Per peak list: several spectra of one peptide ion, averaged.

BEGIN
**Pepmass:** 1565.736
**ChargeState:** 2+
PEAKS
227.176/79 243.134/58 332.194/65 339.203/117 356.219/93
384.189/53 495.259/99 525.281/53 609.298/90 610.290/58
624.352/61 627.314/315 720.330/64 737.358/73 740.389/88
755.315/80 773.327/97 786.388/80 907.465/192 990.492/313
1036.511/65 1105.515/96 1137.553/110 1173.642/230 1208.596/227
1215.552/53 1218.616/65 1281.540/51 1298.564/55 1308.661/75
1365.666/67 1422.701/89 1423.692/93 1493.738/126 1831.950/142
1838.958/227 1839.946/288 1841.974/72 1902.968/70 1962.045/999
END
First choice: SGQQWDAPN(deam)GWAPLQWVATEGLQNYGQK
How sure: 75%
Competing matches: SGQQWDAPNGWAPLQ(deam)WVATEGLQNYGQK - 10%
The peaks do not settle the modification site.
Protein match: Periplasmic trehalase (treA, P13482)
Protein positions: 443-470
Protein's organism: Escherichia coli
Ions assigned under the best match:
ion	m/z
y3	332.19
int PLQ	339.20
y4	495.26
int PLQW	525.28
y5	609.30
int PLQWV	624.35
y6-NH3	720.33
y6	737.36
b7-H2O	755.32
b7	773.33
y8	907.47
y9	1036.51
y10	1137.55
y11	1208.60
b12-H2O	1281.54
y24(2+)	1365.67
y13	1493.74
y16	1831.95
y17	1902.97

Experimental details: Organism: Escherichia coli. Dissociation method: HCD.